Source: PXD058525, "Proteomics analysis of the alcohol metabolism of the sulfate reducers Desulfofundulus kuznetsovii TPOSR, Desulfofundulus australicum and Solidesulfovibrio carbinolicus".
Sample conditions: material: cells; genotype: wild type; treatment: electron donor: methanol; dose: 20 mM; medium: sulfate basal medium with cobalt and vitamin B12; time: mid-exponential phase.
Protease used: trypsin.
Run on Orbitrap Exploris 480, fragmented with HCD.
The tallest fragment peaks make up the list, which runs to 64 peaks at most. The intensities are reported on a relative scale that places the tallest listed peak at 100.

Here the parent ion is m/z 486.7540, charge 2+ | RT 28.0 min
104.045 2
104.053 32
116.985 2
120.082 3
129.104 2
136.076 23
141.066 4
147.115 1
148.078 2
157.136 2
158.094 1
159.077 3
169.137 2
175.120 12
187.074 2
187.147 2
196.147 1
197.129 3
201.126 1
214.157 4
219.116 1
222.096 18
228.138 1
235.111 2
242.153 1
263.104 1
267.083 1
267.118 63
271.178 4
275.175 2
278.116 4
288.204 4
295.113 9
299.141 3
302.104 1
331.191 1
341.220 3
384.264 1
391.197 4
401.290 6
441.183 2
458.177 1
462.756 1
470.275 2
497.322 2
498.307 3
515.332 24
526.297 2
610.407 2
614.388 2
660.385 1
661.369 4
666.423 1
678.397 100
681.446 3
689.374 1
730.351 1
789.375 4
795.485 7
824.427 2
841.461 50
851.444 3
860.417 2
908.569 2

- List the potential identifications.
  MYYNLIR
Posterior probability: 99%
Other possibilities: none

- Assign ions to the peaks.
  y1 at 175.12; y2 at 288.20; y3 at 401.29; y4 at 515.33; y5 at 678.40; y6 at 841.46; b2 at 295.11; b3 at 458.18; y1-NH3 at 158.09; y2-NH3 at 271.18; y3-NH3 at 384.26; y4-H2O at 497.32; y4-NH3 at 498.31; y5-NH3 at 661.37; y5-NH3²⁺ at 331.19; y6-NH3 at 824.43; a2 at 267.12; internal YN at 278.12; internal NLI at 341.22; internal YNL at 391.20; internal YYN at 441.18; Imm-M at 104.05; Imm-Y at 136.08

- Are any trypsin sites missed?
  None.